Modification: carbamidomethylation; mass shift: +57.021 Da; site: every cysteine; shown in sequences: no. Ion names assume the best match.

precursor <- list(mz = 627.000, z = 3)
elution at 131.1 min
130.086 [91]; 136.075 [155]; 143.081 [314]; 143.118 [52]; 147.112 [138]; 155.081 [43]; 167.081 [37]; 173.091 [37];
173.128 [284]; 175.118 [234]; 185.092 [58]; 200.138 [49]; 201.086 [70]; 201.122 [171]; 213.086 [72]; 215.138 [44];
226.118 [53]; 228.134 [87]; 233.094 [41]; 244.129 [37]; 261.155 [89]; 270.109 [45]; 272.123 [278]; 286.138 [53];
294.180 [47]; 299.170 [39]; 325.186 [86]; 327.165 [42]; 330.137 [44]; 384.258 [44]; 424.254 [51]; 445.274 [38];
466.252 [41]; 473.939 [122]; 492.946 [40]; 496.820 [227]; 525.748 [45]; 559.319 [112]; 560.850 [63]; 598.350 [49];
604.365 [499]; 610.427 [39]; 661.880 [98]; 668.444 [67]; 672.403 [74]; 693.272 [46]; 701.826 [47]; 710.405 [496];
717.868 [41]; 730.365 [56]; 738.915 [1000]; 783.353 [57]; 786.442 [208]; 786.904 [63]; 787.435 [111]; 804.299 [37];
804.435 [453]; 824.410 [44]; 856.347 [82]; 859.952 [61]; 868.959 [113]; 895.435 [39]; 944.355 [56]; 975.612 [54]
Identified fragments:
ion	m/z
y1+	175.118
y6+	668.444
y9++	496.820
y10++	560.850
y11++	604.365
y12++	661.880
y13++	710.405
y14++	738.915
y15++	804.435
y16++	868.959
b2+	143.081
b3+	272.123
y3-NH3+	384.258
y9-NH3+	975.612
y16-H2O++	859.952
a3+	244.129
internal-GP	155.081
internal-AE-CO	173.091
internal-PD-CO	185.092
internal-AE	201.086
internal-PD	213.086
internal-QP	226.118
internal-GPD	270.109
Proposed peptide: AAEMGPDSQPARPGLLLR
Conf.: high
Chemical formula: C80H135N25O25S; Monoisotopic mass: 1877.9782 Da; Explained intensity: 59%; Bonds covered: 10 of 17; Protein: Phosphoribosylformylglycinamidine synthase (PFAS, O15067); Residues: 1178-1195; Species: Homo sapiens; Order not shown by the fragments: P10-R12, P13-L17

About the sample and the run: The sample was taken from Homo sapiens. The sample: material: glioblastoma cell line cells. Fragmentation: HCD.